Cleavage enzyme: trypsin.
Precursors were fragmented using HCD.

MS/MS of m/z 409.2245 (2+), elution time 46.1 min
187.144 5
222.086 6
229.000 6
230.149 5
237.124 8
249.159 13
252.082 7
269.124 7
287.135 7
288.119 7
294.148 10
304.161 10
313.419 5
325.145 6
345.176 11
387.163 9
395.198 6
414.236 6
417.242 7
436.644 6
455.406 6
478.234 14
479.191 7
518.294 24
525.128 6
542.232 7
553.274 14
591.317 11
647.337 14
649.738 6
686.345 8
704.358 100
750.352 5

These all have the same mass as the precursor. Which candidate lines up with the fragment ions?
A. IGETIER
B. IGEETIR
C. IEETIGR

A, sequence IGETIER. b and y ions matched in the spectrum: 5 for A, 3 for B and 1 for C.

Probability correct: 99%
Fragment assignments: y2-NH3+ 287.135 | int(GET) 288.119 | y2+ 304.161 | y3+ 417.242 | y4+ 518.294 | y5+ 647.337 | y6-H2O+ 686.345 | y6+ 704.358